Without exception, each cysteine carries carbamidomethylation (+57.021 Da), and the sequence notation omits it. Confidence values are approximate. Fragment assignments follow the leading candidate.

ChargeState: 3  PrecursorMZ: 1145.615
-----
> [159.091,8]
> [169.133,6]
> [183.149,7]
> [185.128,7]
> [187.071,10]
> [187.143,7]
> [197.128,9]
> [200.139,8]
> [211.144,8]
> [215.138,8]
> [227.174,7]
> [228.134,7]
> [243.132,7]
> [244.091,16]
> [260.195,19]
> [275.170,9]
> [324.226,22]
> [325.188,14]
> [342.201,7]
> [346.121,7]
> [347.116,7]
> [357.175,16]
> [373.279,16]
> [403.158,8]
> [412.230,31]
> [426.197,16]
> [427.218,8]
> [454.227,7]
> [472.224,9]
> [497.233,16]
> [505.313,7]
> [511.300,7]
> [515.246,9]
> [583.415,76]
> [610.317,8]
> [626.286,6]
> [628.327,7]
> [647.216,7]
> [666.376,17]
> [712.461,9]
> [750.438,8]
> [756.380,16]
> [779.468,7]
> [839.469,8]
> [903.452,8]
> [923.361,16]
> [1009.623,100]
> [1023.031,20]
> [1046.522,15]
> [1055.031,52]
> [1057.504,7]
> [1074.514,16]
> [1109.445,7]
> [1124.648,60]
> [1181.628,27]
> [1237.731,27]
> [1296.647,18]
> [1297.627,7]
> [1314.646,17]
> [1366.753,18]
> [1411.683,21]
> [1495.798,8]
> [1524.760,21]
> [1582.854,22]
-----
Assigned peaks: 260.20 -> y2 +LK | 373.28 -> y3 +L | 187.14 -> y3(2+) | 583.42 -> y5 +PI | 712.46 -> y6 +E | 1009.62 -> y9 +PSL | 505.31 -> y9(2+) | 1124.65 -> y10 +D | 1237.73 -> y11 +I | 1582.85 -> y14 +SEE | 185.13 -> b2 +AL | 515.25 -> b5 +ENS | 628.33 -> b6 +I | 756.38 -> b7 +Q | 903.45 -> b8 +F | 1074.51 -> b10 +GN | 839.47 -> y15-18(2+) | 497.23 -> b5-18 | 610.32 -> b6-18 | 1046.52 -> a10 | 169.13 -> int(PV-28) | 183.15 -> int(PI-28) | 197.13 -> int(PV) | 200.14 -> int(NI-28) | 211.14 -> int(PI) | 215.14 -> int(LE-28) | 227.17 -> int(LL) | 228.13 -> int(NI) | 243.13 -> int(LE) | 244.09 -> int(EN) | 324.23 -> int(PIL) | 346.12 -> int(SEE) | 357.18 -> int(LEN) | 427.22 -> int(PSLE) | 666.38 -> int(PVLLEN)
Top candidate: ALENSIQFGNPVLLENISEEIDPSLEPILLK
Reliability: 0.99
Modified residues: none; Matched intensity: 60%; Bonds covered: 14 of 30; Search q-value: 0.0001; Neutral mass: 3433.823 Da; Residues the ladder does not order: A1-L2, E3-S5, G9-N10, P11-I17, S18-E20, P23-L25, P27-I28, L30-K31

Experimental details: Organism of origin: Trichoplax sp. H2. The sample: material: whole animals. The peptides come from proteins digested with trypsin. The instrument was Q Exactive, and the fragmentation method was HCD.